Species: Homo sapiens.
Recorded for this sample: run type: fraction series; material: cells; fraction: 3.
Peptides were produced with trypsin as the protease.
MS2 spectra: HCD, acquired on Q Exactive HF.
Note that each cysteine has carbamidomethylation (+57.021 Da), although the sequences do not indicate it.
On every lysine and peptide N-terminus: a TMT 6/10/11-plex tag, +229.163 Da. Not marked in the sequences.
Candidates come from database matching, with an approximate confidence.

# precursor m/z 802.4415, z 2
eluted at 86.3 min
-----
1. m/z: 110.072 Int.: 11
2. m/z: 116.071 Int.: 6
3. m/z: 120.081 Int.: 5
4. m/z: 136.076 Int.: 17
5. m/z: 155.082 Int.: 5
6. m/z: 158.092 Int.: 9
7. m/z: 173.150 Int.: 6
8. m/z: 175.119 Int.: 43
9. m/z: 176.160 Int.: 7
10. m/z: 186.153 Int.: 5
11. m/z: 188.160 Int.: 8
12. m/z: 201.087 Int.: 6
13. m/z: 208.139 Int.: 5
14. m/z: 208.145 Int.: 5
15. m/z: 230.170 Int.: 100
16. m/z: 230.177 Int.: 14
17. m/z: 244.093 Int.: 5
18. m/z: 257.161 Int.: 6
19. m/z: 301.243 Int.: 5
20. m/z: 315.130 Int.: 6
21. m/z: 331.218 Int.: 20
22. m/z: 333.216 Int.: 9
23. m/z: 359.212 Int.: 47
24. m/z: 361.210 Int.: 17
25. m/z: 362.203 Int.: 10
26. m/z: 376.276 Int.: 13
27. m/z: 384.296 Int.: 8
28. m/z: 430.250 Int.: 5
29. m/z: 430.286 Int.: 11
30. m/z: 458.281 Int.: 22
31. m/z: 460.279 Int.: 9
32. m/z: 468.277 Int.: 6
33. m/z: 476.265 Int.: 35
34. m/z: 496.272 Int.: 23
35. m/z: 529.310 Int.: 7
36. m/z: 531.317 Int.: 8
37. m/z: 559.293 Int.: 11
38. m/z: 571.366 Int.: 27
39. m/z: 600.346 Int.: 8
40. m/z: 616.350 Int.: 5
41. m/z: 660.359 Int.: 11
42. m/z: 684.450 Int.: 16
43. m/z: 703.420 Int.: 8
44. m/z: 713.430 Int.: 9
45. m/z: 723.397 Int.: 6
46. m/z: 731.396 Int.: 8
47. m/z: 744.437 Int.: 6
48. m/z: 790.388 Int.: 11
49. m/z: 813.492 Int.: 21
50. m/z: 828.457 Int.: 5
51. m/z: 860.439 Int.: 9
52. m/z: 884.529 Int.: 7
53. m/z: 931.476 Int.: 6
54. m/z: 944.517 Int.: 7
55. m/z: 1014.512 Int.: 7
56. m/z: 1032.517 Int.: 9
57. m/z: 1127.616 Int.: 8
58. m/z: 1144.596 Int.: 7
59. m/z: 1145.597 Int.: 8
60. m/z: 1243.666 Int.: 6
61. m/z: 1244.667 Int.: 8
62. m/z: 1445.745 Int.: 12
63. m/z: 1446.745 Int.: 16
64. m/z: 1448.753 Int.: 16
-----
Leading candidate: MVAEAEATVLGQR 0.98
PTMs: only the fixed ones | Formula: C65[13C]4H119N18[15N]O22S | Protein match: Cingulin (CGN, Q9P2M7) | Protein positions: 705-717 | Order not shown by the fragments: V9-L10, G11-Q12
Annotated peaks:
-----
1. m/z: 110.072 Int.: 11 [?]
2. m/z: 116.071 Int.: 6 [?]
3. m/z: 120.081 Int.: 5 [?]
4. m/z: 136.076 Int.: 17 [?]
5. m/z: 155.082 Int.: 5 [?]
6. m/z: 158.092 Int.: 9 [y1-NH3]
7. m/z: 173.150 Int.: 6 [?]
8. m/z: 175.119 Int.: 43 [y1]
9. m/z: 176.160 Int.: 7 [?]
10. m/z: 186.153 Int.: 5 [?]
11. m/z: 188.160 Int.: 8 [?]
12. m/z: 201.087 Int.: 6 [?]
13. m/z: 208.139 Int.: 5 [?]
14. m/z: 208.145 Int.: 5 [?]
15. m/z: 230.170 Int.: 100 [cleaved tag]
16. m/z: 230.177 Int.: 14 [?]
17. m/z: 244.093 Int.: 5 [?]
18. m/z: 257.161 Int.: 6 [?]
19. m/z: 301.243 Int.: 5 [?]
20. m/z: 315.130 Int.: 6 [?]
21. m/z: 331.218 Int.: 20 [?]
22. m/z: 333.216 Int.: 9 [a1]
23. m/z: 359.212 Int.: 47 [?]
24. m/z: 361.210 Int.: 17 [b1]
25. m/z: 362.203 Int.: 10 [?]
26. m/z: 376.276 Int.: 13 [?]
27. m/z: 384.296 Int.: 8 [?]
28. m/z: 430.250 Int.: 5 [?]
29. m/z: 430.286 Int.: 11 [?]
30. m/z: 458.281 Int.: 22 [?]
31. m/z: 460.279 Int.: 9 [b2]
32. m/z: 468.277 Int.: 6 [?]
33. m/z: 476.265 Int.: 35 [?]
34. m/z: 496.272 Int.: 23 [?]
35. m/z: 529.310 Int.: 7 [?]
36. m/z: 531.317 Int.: 8 [b3]
37. m/z: 559.293 Int.: 11 [?]
38. m/z: 571.366 Int.: 27 [?]
39. m/z: 600.346 Int.: 8 [?]
40. m/z: 616.350 Int.: 5 [?]
41. m/z: 660.359 Int.: 11 [b4]
42. m/z: 684.450 Int.: 16 [?]
43. m/z: 703.420 Int.: 8 [?]
44. m/z: 713.430 Int.: 9 [?]
45. m/z: 723.397 Int.: 6 [?]
46. m/z: 731.396 Int.: 8 [b5]
47. m/z: 744.437 Int.: 6 [y7]
48. m/z: 790.388 Int.: 11 [?]
49. m/z: 813.492 Int.: 21 [?]
50. m/z: 828.457 Int.: 5 [?]
51. m/z: 860.439 Int.: 9 [b6]
52. m/z: 884.529 Int.: 7 [?]
53. m/z: 931.476 Int.: 6 [b7]
54. m/z: 944.517 Int.: 7 [y9]
55. m/z: 1014.512 Int.: 7 [b8-H2O]
56. m/z: 1032.517 Int.: 9 [b8]
57. m/z: 1127.616 Int.: 8 [?]
58. m/z: 1144.596 Int.: 7 [y11]
59. m/z: 1145.597 Int.: 8 [?]
60. m/z: 1243.666 Int.: 6 [y12]
61. m/z: 1244.667 Int.: 8 [b10]
62. m/z: 1445.745 Int.: 12 [?]
63. m/z: 1446.745 Int.: 16 [?]
64. m/z: 1448.753 Int.: 16 [?]
-----
Probably mixed in: EVLLEAQDMAVR, 2+, precursor 801.94. Ions: b2 (458.281); y4 (476.265); b3 (571.366); b4 (684.450); y7 (790.388); b5 (813.492); b6 (884.529); b8 (1127.616); y10 (1145.597)